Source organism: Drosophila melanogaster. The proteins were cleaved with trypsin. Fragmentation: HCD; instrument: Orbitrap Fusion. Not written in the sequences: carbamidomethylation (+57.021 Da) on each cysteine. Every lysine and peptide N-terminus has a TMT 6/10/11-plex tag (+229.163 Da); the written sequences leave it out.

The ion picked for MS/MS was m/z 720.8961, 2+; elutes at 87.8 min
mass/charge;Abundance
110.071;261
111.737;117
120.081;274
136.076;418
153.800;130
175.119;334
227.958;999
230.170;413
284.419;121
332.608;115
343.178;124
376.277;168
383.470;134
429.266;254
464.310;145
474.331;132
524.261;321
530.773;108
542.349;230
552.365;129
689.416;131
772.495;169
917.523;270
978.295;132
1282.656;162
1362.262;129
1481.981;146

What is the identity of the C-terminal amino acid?
R, arginine.

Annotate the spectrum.
120.081 (imm. F), 136.076 (imm. Y), 175.119 (y1), 230.170 (whole tag), 429.266 (b2), 524.261 (y3), 542.349 (b3), 689.416 (b4), 917.523 (b6)

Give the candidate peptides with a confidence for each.
1. QALFLDWYR	near certain